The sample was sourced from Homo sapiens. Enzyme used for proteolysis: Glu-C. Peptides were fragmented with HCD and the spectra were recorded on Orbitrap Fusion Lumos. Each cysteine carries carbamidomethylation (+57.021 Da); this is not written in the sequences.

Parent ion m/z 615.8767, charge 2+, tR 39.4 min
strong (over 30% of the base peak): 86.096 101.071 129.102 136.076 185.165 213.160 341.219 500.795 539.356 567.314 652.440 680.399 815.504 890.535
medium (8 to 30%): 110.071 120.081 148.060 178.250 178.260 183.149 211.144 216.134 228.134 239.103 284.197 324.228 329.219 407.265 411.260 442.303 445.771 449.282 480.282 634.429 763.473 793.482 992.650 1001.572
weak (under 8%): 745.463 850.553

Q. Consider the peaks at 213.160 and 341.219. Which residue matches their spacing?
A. The two peaks differ by 128.059; this matches glutamine (Q), residue mass 128.059.

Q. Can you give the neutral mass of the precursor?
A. Subtract 1.00728 from the m/z and multiply the result by 2: 1229.739 Da.

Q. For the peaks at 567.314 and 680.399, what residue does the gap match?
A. The residue matching the gap of 113.085 is leucine or isoleucine (L/I), residue mass 113.084.

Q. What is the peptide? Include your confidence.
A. IVQPIISKLYG
Est. probability: 0.99

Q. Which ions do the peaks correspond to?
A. 185.165 -> a2, 890.535 -> y8, 500.795 -> y9-H2O++, 101.071 -> immonium Q, 652.440 -> internal-PIISKL, 213.160 -> b2, 86.096 -> immonium L/I, 341.219 -> b3, 136.076 -> immonium Y, 567.314 -> y5, 539.356 -> internal-PIISK, 680.399 -> y6, 239.103 -> y2, 211.144 -> internal-PI, 324.228 -> internal-PII, 228.134 -> internal-VQ, 329.219 -> internal-ISK, 1001.572 -> y9-NH3, 445.771 -> y8++, 183.149 -> internal-PI-CO, 480.282 -> y4, 216.134 -> internal-SK, 411.260 -> internal-PIIS, 442.303 -> internal-IISK, 793.482 -> y7, 992.650 -> b9

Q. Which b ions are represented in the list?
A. b2, b3 and b9.

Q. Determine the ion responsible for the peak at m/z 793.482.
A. m/z 793.482, ion y7, the last 7 residues (IISKLYG), charge 1+.

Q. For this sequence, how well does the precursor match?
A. The expected m/z is 615.8765, making the error +0.4 ppm.

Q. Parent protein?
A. Endoplasmic reticulum chaperone BiP (HSPA5, P11021), residues 626 to 636.